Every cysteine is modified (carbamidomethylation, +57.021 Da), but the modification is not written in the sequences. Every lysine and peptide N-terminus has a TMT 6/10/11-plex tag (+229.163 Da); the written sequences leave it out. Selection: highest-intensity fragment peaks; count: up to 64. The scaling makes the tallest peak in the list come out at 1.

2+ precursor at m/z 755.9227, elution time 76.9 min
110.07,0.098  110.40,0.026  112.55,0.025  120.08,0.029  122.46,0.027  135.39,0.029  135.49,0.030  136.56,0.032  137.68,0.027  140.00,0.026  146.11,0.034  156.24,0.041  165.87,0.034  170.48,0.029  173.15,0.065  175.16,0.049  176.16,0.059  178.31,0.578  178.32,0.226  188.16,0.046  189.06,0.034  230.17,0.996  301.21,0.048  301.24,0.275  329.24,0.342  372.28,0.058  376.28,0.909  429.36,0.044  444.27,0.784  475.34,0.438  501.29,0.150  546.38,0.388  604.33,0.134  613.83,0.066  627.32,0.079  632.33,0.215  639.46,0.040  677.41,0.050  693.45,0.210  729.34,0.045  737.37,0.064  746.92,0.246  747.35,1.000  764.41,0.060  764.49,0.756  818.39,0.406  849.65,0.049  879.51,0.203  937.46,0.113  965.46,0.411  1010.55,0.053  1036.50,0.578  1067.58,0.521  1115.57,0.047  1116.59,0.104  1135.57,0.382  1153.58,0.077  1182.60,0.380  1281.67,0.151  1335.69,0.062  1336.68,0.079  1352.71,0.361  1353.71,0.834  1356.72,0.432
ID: VDGMDAFAVK
Reliability: secure, 99%
Mods: only the fixed ones | Formula: C62[13C]8H113N13[15N]2O19S | Calculated mass: 1509.8267 Da | Mass error: +2.7 ppm | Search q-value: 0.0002 | Measured neutral mass: 1509.831 Da | Order not fixed by the main ion series: none
Annotation:
120.08 imm. F
230.17 cleaved tag
301.24 a1
329.24 b1
376.28 y1
444.27 b2
475.34 y2
501.29 b3
546.38 y3
604.33 a4
632.33 b4
693.45 y4
729.34 b5-H2O
746.92 precursor-H2O²⁺
747.35 b5
764.49 y5
818.39 b6
879.51 y6
937.46 a7
965.46 b7
1010.55 y7
1036.50 b8
1067.58 y8
1135.57 b9
1182.60 y9

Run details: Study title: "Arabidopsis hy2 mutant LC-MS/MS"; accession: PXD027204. The analysed material came from Arabidopsis thaliana. The sample: strain: Col-4; material: seedlings; genotype: wild type; medium: half-strength Murashige and Skoog, 1% sucrose, agar; fraction: 5. Digestion of the proteins employed trypsin. Recorded with HCD fragmentation (instrument: Orbitrap Fusion Lumos).